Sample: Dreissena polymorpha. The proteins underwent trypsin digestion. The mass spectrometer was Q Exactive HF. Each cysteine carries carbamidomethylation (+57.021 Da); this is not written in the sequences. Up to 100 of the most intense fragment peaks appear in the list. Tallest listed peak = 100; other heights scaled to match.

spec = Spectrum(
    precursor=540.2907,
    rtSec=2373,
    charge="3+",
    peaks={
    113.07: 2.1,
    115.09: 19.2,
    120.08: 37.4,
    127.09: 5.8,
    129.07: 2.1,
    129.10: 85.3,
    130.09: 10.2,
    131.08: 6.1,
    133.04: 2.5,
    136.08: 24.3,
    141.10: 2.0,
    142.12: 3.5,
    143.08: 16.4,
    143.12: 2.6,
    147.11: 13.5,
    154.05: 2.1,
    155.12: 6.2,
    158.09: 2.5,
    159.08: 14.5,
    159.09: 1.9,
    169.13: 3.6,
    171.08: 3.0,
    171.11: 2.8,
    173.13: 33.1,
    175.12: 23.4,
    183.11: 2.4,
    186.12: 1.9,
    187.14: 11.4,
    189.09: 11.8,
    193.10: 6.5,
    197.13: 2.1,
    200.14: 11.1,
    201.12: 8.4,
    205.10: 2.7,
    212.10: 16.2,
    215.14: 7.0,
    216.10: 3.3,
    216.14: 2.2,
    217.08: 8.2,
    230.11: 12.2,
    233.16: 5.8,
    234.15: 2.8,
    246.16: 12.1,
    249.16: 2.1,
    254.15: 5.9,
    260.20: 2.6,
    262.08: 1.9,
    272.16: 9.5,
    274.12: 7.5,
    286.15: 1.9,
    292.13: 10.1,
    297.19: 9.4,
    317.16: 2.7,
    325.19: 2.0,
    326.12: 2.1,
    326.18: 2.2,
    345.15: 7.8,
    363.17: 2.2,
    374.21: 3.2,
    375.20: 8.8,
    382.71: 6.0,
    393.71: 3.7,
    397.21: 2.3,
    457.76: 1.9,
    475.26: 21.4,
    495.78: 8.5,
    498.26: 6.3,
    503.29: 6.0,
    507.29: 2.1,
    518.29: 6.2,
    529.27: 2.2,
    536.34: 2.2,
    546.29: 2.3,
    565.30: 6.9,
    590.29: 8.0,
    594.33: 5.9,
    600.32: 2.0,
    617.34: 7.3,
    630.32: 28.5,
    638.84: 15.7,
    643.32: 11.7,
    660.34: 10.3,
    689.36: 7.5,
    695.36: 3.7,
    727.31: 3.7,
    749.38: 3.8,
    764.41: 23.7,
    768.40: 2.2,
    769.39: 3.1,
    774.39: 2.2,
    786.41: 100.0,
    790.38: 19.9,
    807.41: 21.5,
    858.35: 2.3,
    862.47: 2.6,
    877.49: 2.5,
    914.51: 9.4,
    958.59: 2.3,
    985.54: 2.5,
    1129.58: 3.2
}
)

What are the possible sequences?
AASIFGSAKPVDTAQR
Posterior probability: 99%

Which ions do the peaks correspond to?
a2 (115.09), F immonium (120.08), b2 (143.08), y1-NH3 (158.09), y1 (175.12), b3-H2O (212.10), internal GSA (216.10), b3 (230.11), internal ASI-H2O (254.15), internal ASI (272.16), internal FGS-H2O (274.12), y2-NH3 (286.15), internal FGS (292.13), internal AKP (297.19), b4-H2O (325.19), internal FGSA (363.17), y3 (374.21), y7²⁺ (393.71), y8²⁺ (457.76), y4 (475.26), b6-H2O (529.27), y11²⁺ (565.30), y5 (590.29), y12-NH3²⁺ (630.32), y12²⁺ (638.84), y6 (689.36), y7-H2O (768.40), y7-NH3 (769.39), y7 (786.41), y8 (914.51), y9 (985.54), y11 (1129.58)